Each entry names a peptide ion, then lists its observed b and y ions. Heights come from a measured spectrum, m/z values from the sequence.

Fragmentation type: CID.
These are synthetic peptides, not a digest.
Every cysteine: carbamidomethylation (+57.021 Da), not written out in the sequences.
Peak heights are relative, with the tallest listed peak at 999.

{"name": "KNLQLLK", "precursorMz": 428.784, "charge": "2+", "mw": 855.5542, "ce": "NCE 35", "mz_values": [147.113, 243.145, 251.173, 260.197, 299.190, 307.715, 355.732, 356.229, 364.737, 373.281, 484.288, 501.340, 597.372, 614.424, 710.456, 728.466], "intensity_values": [500, 210, 50, 490, 400, 70, 260, 559, 150, 90, 340, 999, 440, 290, 719, 130], "ion": ["y1", "b2", "y4^2", "y2", "b5^2", "y5^2", "b6^2", "b3", "y6^2", "y3", "b4", "y4", "b5", "y5", "b6", "y6"]}

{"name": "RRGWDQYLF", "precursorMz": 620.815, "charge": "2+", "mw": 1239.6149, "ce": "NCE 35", "mz_values": [278.659, 279.170, 313.210, 336.172, 370.231, 400.202, 442.234, 481.733, 538.275, 556.310, 570.292, 671.337, 685.319, 799.396, 928.420, 1075.543], "intensity_values": [33, 83, 100, 533, 33, 117, 33, 283, 699, 117, 300, 999, 33, 17, 17, 50], "ion": ["b4^2", "y2", "b2", "b5^2", "b3", "b6^2", "y3", "b7^2", "b8^2", "b4", "y4", "b5", "y5", "b6", "y7", "b8"]}

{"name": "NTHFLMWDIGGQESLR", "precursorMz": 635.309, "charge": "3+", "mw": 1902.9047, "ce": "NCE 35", "mz_values": [288.203, 316.672, 345.182, 373.693, 375.235, 430.235, 465.718, 487.749, 500.225, 504.278, 523.232, 579.774, 580.788, 608.284, 613.309, 646.309, 689.358, 700.824, 744.350, 746.379, 765.346, 808.862, 859.463, 865.404, 895.438, 930.429, 974.490, 1045.456, 1158.540, 1160.569, 1215.562], "intensity_values": [40, 20, 20, 50, 110, 210, 50, 60, 20, 160, 250, 739, 220, 360, 60, 20, 330, 120, 100, 999, 140, 100, 80, 120, 40, 50, 70, 240, 40, 10, 20], "ion": ["y2", "y5^2", "y6^2", "y7^2", "y3", "y8^2", "b7^2", "y9^2", "b4", "y4", "b8^2", "b9^2", "y10^2", "b10^2", "b5", "y11^2", "y6", "b12^2", "b6", "y7", "b13^2", "b14^2", "y8", "b15^2", "y15^2", "b7", "y9", "b8", "b9", "y10", "b10"]}

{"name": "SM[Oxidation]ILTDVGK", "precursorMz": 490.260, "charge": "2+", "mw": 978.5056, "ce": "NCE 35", "mz_values": [204.134, 235.075, 303.203, 348.159, 418.230, 446.744, 461.243, 519.277, 562.291, 632.361, 677.317, 745.445, 776.386, 833.407], "intensity_values": [60, 420, 120, 310, 70, 50, 130, 290, 30, 609, 70, 999, 60, 10], "ion": ["y2", "b2", "y3", "b3", "y4", "y8^2", "b4", "y5", "b5", "y6", "b6", "y7", "b7", "b8"]}

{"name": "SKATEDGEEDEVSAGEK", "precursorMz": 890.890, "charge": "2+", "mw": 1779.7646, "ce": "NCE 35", "mz_values": [287.171, 333.177, 388.219, 404.214, 417.696, 482.217, 491.246, 517.262, 590.314, 596.236, 632.289, 689.310, 719.357, 783.326, 817.837, 818.353, 834.384, 847.374, 947.395, 963.427, 1062.422, 1092.469, 1149.491, 1191.465, 1264.518, 1290.533, 1377.565, 1393.560, 1448.602, 1494.608, 1505.624, 1565.645, 1634.666], "intensity_values": [40, 90, 40, 90, 20, 20, 340, 90, 160, 50, 440, 30, 290, 30, 30, 150, 210, 90, 110, 290, 260, 100, 999, 100, 519, 260, 80, 210, 100, 320, 30, 420, 70], "ion": ["b3", "y3", "b4", "y4", "y8^2", "y9^2", "y5", "b5", "y6", "b11^2", "b6", "b7", "y7", "y15^2", "b16^2", "b8", "y8", "y16^2", "b9", "y9", "b10", "y10", "y11", "b11", "y12", "b12", "b13", "y13", "b14", "y14", "b15", "y15", "b16"]}